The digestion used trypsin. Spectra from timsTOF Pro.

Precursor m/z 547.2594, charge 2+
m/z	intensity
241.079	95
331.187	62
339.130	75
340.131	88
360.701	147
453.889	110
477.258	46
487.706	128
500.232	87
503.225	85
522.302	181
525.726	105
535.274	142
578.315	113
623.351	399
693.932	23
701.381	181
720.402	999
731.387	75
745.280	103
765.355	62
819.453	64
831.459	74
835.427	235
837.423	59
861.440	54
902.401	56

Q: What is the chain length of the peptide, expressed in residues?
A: 9 amino acid residues.

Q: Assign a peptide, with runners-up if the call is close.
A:
  EEDPTFTVR [near certain]

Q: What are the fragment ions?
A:
m/z 241.079: b2-H2O
m/z 360.701: y6++
m/z 522.302: y4
m/z 623.351: y5
m/z 720.402: y6
m/z 835.427: y7

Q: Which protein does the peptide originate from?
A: Elongation factor G (fusA, A0A1M5L9A9), residues 451 to 459.

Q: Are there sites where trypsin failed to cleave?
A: None present.

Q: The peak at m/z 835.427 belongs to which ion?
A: The ion observed at m/z 835.427 is y7. It represents the last 7 residues (DPTFTVR), charge 1+.